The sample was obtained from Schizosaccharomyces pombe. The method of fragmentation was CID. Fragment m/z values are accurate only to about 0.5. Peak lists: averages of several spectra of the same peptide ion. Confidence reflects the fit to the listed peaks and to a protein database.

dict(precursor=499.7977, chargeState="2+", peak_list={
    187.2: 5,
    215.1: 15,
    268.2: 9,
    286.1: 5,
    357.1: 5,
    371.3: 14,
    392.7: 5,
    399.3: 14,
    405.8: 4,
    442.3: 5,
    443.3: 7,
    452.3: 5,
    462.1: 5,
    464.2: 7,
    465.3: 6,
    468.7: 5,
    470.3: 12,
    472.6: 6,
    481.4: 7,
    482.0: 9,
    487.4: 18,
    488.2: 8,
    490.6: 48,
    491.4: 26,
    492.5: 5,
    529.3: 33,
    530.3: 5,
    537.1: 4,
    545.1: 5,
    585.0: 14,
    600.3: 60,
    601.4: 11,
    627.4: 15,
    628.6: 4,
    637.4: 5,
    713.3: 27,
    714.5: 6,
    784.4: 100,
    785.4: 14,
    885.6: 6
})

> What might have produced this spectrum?
- ITAIAPDIGK: 0.99

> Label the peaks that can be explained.
215.1,b2+
268.2,b3-H2O+
286.1,b3+
357.1,y7++
371.3,a4+
392.7,y8++
399.3,b4+
442.3,a5+
443.3,y9++
452.3,b5-H2O+
470.3,b5+
490.6,precursor-H2O++
529.3,y5+
530.3,y5+ M+1
600.3,y6+
601.4,y6+ M+1
713.3,y7+
784.4,y8+
785.4,y8+ M+1
885.6,y9+

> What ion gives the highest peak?
Assignment for m/z 784.4: y8+, i.e. the last 8 residues (AIAPDIGK), charge 1+.

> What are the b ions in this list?
b2, b3, b4 and b5.

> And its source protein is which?
U2 small nuclear ribonucleoprotein A' (lea1, Q9USX8), residues 75 to 84.